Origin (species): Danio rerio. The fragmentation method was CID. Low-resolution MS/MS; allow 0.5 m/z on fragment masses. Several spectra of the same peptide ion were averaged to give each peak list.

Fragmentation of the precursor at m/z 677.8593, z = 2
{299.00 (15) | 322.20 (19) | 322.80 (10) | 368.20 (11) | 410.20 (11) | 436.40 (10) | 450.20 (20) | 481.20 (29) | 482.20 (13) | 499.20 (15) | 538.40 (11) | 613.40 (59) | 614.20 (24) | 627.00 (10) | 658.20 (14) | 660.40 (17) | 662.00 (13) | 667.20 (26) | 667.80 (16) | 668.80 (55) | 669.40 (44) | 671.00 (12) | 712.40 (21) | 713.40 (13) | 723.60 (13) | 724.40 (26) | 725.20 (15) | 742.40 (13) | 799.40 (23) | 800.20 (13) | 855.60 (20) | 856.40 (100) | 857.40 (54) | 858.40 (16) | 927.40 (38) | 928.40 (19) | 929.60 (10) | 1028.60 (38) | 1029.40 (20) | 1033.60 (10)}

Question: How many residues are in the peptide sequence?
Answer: Residues: 13.

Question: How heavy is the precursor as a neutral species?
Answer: M = (m/z − 1.00728) × 2 = 1353.704 Da.

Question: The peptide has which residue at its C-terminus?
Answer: Arginine, R.

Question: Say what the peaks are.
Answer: 322.20 [y2] | 450.20 [y3] | 613.40 [y4] | 712.40 [y5] | 799.40 [y6] | 856.40 [y7] | 927.40 [y8] | 1028.60 [y9] | 499.20 [b6] | 742.40 [b9] | 1033.60 [b11] | 410.20 [b5-H2O] | 481.20 [b6-H2O] | 724.40 [b9-H2O] | 668.80 [precursor-H2O 2+] | 482.20 [b6-H2O iso1] | 713.40 [y5 iso1] | 857.40 [y7 iso1] | 928.40 [y8 iso1] | 1029.40 [y9 iso1]

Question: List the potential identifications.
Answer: VGGLTAGSVYQFR (99%)

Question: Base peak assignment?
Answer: m/z: 856.40 | Ion: y7 | Description: the last 7 residues (GSVYQFR), charge 1+